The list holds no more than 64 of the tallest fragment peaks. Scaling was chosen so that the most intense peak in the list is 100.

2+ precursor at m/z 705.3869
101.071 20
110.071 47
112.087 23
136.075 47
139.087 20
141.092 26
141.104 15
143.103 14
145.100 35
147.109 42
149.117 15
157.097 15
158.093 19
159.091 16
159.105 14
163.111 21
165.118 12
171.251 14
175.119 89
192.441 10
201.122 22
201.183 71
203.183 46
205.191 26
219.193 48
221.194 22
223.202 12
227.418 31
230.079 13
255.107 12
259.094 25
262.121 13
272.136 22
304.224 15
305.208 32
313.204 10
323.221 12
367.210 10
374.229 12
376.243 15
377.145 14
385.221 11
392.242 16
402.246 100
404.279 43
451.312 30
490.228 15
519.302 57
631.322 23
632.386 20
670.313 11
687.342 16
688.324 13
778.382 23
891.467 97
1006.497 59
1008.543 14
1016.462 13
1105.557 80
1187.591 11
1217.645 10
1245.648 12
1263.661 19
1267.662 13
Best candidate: [+304.2054]-VDLFNDLNR (99%)
Modified residues: an iTRAQ 8-plex tag on the N-terminus; Elemental formula: C55[13C]7H100N17[15N]O19; Calculated monoisotopic mass: 1408.7617 Da; Precursor mass error: -1.8 ppm; Share of listed intensity explained: 38%; Bonds covered: 6 of 8; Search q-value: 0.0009; Observed mass: 1408.759 Da
Peak annotations:
mz,ion
112.087,imm. R-NH3
158.093,y1-NH3
175.119,y1
272.136,y2-NH3
377.145,int FND
385.221,y3-NH3
402.246,y3
404.279,b1
490.228,int DLFN
519.302,b2
631.322,y5
632.386,b3
778.382,y6
891.467,y7
1006.497,y8
1008.543,b6
1217.645,b8-H2O

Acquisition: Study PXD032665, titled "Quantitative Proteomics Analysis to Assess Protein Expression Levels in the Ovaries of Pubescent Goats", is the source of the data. Sample source (organism): Capra hircus. Conditions of this sample: strain: Anhui white goat; material: ovary; itraq mix: prepubertal and pubertal ovaries. Proteins were cut into peptides with trypsin. Instrument: Q Exactive HF.